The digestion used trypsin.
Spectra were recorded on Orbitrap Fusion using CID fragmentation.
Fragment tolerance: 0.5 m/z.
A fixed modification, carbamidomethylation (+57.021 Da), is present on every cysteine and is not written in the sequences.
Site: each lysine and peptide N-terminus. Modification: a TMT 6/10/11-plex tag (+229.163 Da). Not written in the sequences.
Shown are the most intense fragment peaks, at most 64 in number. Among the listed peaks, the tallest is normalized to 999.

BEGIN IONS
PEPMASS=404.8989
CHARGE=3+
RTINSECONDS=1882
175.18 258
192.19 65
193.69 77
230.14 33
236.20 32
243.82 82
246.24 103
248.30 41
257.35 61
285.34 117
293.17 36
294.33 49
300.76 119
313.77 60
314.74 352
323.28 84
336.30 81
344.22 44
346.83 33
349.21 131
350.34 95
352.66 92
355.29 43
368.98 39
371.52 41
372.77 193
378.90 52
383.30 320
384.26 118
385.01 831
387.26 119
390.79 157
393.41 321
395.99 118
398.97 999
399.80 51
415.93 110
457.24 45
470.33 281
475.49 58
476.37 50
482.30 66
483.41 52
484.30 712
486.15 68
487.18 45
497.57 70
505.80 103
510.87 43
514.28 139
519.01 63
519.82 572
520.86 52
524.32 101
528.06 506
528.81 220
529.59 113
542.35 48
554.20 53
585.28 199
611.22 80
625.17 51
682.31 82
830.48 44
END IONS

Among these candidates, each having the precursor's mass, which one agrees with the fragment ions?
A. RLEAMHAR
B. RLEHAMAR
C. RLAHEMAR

Option A, RLEAMHAR. For the b and y ions, the match counts are 15 for A, 9 for B and 7 for C.

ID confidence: near certain, 99%
Peak identities: 175.18: y_1, 192.19: y_3²⁺, 193.69: b_1²⁺, 246.24: y_2, 293.17: y_5²⁺, 314.74: b_3²⁺, 323.28: b_6³⁺, 383.30: y_3, 384.26: y_3 iso1, 398.97: p-H2O³⁺, 415.93: b_5²⁺, 484.30: b_6²⁺, 514.28: y_4, 519.82: b_7²⁺, 585.28: y_5, 830.48: b_5